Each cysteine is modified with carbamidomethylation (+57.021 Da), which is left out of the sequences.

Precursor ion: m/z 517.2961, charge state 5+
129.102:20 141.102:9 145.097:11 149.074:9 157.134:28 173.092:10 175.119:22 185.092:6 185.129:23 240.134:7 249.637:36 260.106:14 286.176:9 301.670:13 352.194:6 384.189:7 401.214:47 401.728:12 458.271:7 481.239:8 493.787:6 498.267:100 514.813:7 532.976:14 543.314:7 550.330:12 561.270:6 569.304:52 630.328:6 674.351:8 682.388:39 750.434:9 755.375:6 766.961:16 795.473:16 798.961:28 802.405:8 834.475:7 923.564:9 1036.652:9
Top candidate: MQKEITALAPSTM[+15.9949]KIKIIAPPER 0.99
Modified residues: oxidation on M13; Formula: C114H200N30O33S2; Monoisotopic mass: 2581.4336 Da; Mass error: +4.1 ppm; Residues whose order the peaks leave open: M1-Q2, K3-I5, T6-A7, S11-K14, P21-E22
Peak annotations: internal TA-CO = 145.097, internal AL-CO = 157.134, internal TA = 173.092, y1 = 175.119, internal PS = 185.092, internal AL = 185.129, y4^2 = 249.637, b2 = 260.106, internal ITA = 286.176, y3-NH3 = 384.189, y3 = 401.214, y4-NH3 = 481.239, y4 = 498.267, y14^3 = 532.976, internal PSTM[+15.9949]K = 561.270, y5 = 569.304, b5 = 630.328, internal PSTM[+15.9949]KI = 674.351, y6 = 682.388, y13^2 = 750.434, y14-CH4SO^2 = 766.961, y7 = 795.473, y14^2 = 798.961, b7 = 802.405, y15^2 = 834.475, y8 = 923.564, y9 = 1036.652

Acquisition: The sample comes from Homo sapiens. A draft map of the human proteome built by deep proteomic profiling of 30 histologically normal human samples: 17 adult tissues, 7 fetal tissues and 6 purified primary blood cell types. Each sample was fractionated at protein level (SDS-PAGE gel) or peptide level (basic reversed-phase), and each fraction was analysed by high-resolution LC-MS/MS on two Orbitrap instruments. Experimental condition: clinical group: histologically normal; time: adult; material: gallbladder; extract: basic reversed-phase peptide fractionation; method: basic reversed-phase fractionation, LTQ Orbitrap Elite; fraction: 19. Protein digestion was performed with trypsin. The peptide ions were fragmented by HCD.